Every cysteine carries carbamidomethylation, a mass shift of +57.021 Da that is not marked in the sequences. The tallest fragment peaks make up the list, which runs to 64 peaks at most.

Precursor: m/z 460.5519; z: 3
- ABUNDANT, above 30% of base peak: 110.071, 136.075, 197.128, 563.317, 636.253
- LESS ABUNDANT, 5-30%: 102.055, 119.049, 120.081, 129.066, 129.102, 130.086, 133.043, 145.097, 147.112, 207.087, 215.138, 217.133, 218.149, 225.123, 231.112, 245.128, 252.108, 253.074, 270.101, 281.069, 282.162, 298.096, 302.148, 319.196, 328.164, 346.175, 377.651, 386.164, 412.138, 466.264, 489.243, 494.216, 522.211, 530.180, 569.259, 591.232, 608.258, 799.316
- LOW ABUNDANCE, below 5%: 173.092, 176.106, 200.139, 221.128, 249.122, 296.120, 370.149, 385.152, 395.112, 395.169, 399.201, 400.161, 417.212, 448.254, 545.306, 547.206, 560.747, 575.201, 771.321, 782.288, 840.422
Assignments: 147.112 y(1) +K, 218.149 y(2) +A, 319.196 y(3) +T, 466.264 y(4) +F, 563.317 y(5) +P, 282.162 y(5)(2+), 840.422 y(7) +NY, 489.243 y(8)(2+) +H, 569.259 y(9)(2+) +C, 129.102 y(1)-H2O, 130.086 y(1)-NH3, 200.139 y(2)-H2O, 448.254 y(4)-H2O, 545.306 y(5)-H2O, 560.747 y(9)-NH3(2+), 225.123 b(2)-H2O, 385.152 b(3)-H2O, 522.211 b(4)-H2O, 636.253 b(5)-H2O, 799.316 b(6)-H2O, 400.161 b(6)-H2O(2+), 608.258 b(10)-H2O(2+), 102.055 a(1), 215.138 a(2), 145.097 internal TA-CO, 173.092 internal TA, 217.133 internal PF-CO, 221.128 internal FT-CO, 231.112 internal FT-H2O, 245.128 internal PF, 249.122 internal FT, 252.108 internal HN, 270.101 internal CH-CO, 298.096 internal CH, 328.164 internal PFT-H2O, 346.175 internal PFT, 412.138 internal CHN, 417.212 internal PFTA, 575.201 internal CHNY, 110.071 immonium H, 120.081 immonium F, 133.043 immonium C(cam), 136.075 immonium Y
Sequences that fit:
1. EICHNYPFTAK [0.99]
Modified residues: only the fixed ones
Bond coverage: 8 of 10
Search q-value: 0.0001

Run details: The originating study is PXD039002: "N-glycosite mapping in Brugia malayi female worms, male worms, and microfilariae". The biological source of the sample is Brugia malayi. Digestion of the proteins employed trypsin. What were the spectra measured on? Q Exactive.